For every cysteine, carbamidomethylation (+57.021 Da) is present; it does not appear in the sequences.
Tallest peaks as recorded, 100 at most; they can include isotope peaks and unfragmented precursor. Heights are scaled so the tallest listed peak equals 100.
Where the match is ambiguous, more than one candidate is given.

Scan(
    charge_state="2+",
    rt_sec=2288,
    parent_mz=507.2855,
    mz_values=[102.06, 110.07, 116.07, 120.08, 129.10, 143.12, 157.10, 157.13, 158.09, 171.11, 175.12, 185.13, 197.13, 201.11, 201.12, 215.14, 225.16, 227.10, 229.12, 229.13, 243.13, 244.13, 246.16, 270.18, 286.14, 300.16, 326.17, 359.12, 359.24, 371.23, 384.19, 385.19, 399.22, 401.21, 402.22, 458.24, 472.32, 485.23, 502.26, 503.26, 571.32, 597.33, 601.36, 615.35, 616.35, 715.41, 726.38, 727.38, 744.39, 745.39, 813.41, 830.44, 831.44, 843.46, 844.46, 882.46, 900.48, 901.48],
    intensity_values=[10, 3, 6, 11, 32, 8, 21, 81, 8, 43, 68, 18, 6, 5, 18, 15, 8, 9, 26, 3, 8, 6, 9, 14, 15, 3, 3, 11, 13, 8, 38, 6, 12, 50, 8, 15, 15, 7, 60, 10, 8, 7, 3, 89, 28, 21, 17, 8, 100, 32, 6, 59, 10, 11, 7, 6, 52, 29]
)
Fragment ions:
175.12: y1
401.21: y3
502.26: y4
615.35: y5
744.39: y6
843.46: y7
900.48: y8
171.11: b2
270.18: b3
399.22: b4
158.09: y1-NH3
384.19: y3-NH3
485.23: y4-NH3
597.33: y5-H2O
726.38: y6-H2O
882.46: y8-H2O
143.12: a2
371.23: a4
129.10: internal GV-CO
157.10: internal GV
197.13: internal IT-H2O
201.12: internal VE-CO
215.14: internal IT
227.10: internal PE
229.12: internal VE
243.13: internal EI
286.14: internal GVE
102.06: imm E
385.19: y3-NH3 M+1
402.22: y3 M+1
503.26: y4 M+1
616.35: y5 M+1
727.38: y6-H2O M+1
745.39: y6 M+1
844.46: y7 M+1
901.48: y8 M+1
Call: LGVEITPER
Confidence: confident
Modifications: none
Mass error: +1.1 ppm
Matched intensity: 74%
Bond coverage: 7 of 8
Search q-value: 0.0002
From protein: Type IV pilus assembly protein PilM (Synpcc7942_2453, Q31KD6)
Position in protein: 16-24
Species: Synechococcus elongatus
Order not shown by the fragments: P7-E8

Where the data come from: The sample analysed here came from Synechococcus elongatus PCC 7942 = FACHB-805. Experimental condition: strain: PCC 7942; material: isolated thylakoid membranes; genotype: wild type; medium: BG11; treatment: growth light (40 µmol photons m-2 s-1); time: 14 days. Cleaved with trypsin. Instrument = Q Exactive.